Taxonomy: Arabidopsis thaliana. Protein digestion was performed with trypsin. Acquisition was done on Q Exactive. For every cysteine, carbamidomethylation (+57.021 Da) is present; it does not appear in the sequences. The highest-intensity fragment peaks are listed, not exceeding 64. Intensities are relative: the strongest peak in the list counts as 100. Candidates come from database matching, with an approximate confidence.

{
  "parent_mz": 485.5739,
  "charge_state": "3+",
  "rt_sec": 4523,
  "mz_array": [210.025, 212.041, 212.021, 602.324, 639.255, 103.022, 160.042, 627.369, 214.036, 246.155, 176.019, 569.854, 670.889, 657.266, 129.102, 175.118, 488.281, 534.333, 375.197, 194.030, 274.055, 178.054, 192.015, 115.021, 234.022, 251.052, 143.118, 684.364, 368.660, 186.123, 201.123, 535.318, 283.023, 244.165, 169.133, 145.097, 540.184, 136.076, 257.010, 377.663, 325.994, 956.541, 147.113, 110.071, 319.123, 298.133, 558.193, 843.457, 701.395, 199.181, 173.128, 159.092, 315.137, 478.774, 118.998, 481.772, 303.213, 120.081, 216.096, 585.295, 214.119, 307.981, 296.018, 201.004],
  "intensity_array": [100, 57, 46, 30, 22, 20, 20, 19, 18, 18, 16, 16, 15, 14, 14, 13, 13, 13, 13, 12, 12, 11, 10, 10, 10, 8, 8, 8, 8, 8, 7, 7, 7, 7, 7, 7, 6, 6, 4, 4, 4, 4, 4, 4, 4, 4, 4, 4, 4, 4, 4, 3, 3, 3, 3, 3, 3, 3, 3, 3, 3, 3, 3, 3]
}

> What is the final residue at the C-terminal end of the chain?
The residue is arginine (R).

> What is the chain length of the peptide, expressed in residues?
13 amino acid residues.

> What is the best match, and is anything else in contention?
* DSMHSVPVNLEAR - firm

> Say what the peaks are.
175.118 → y1
246.155 → y2
375.197 → y3
488.281 → y4
602.324 → y5
701.395 → y6
558.193 → b5
657.266 → b6
377.663 → b7 2+
585.295 → y5-NH3
684.364 → y6-NH3
540.184 → b5-H2O
639.255 → b6-H2O
368.660 → b7-H2O 2+
110.071 → imm. H

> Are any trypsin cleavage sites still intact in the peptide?
Missed sites: 0.

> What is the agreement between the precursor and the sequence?
The error is +1.0 ppm, given a calculated m/z of 485.5734.

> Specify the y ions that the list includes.
y1, y2, y3, y4, y5 and y6.

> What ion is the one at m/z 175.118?
That's y1 at m/z 175.118, in other words the last residue (R), charge 1+.